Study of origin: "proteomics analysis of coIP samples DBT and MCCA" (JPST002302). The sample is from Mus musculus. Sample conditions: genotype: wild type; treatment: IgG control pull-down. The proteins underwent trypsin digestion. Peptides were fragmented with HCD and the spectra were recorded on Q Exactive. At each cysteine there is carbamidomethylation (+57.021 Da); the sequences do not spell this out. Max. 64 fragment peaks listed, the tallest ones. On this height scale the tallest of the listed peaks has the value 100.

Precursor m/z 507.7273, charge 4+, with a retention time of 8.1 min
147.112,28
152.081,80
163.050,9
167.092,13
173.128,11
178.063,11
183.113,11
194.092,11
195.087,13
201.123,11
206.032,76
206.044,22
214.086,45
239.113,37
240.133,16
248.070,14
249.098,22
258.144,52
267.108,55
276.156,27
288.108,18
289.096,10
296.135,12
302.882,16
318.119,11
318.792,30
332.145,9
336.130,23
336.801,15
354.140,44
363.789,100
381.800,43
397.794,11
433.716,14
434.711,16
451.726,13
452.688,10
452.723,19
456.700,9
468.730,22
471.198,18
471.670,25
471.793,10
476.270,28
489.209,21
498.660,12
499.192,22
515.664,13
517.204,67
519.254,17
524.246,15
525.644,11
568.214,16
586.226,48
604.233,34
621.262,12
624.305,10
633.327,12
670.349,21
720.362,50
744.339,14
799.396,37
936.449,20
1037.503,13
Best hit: [Acetyl]-HSSYSCQVTHEGHTVEK
How sure: probable
Lower-ranked matches: none in contention
Precursor error: -0.1 ppm
Bonds covered: 11 of 16
Measured neutral mass: 2026.880 Da
Residues whose order the peaks leave open: H1-S2, C6-V8, G12-H13, T14-V15
Marked peaks: 147.112 y1, 276.156 y2, 476.270 y4, 670.349 y6, 799.396 y7, 936.449 y8, 468.730 y8^2, 1037.503 y9, 519.254 y9^2, 267.108 b2, 354.140 b3, 517.204 b4, 604.233 b5, 258.144 y2-18, 624.305 y11-17^2, 249.098 b2-18, 336.130 b3-18, 499.192 b4-18, 586.226 b5-18, 152.081 a1, 239.113 a2, 489.209 a4, 167.092 internal GH-28, 173.128 internal VT-28, 183.113 internal VT-18, 195.087 internal GH, 201.123 internal VT, 248.070 internal SC, 289.096 internal CQ, 296.135 internal GHT